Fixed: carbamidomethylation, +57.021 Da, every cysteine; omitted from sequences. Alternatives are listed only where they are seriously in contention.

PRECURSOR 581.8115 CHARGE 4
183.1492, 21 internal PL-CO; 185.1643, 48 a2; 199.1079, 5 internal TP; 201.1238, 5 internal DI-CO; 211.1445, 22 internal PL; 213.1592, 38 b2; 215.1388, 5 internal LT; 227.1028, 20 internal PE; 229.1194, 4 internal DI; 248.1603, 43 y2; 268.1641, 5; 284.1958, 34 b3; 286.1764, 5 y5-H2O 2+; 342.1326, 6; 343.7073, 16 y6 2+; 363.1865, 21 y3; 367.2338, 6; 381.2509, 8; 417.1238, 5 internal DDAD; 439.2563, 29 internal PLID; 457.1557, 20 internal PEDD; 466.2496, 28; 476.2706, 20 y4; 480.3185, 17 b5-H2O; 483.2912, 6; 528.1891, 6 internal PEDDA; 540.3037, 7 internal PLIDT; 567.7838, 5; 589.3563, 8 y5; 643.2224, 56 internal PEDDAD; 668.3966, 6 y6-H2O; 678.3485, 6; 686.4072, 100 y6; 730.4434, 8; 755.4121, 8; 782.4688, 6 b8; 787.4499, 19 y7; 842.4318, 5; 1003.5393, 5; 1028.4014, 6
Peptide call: VLALTIGNPEDDADITPLIDTK (confidence 90%)
Chemical formula: C102H170N24O37 | Precursor mass error: +0.4 ppm | Cleavages seen: 9 of 21 | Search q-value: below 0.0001 | Source protein: NADP-dependent glyceraldehyde-3-phosphate dehydrogenase (gapN, Q59931) | Protein positions: 308-329 | Protein's organism: Streptococcus mutans | Precursor neutral mass: 2323.217 Da

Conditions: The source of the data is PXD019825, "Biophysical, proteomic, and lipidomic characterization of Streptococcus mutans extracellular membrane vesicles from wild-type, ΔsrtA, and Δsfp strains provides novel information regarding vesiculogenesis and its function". Sample from Streptococcus mutans serotype C. Sample conditions: material: cytoplasmic membrane; medium: Terleckyj defined medium; genotype: srtA deletion. Cleavage enzyme: trypsin. Data acquired on Q Exactive HF.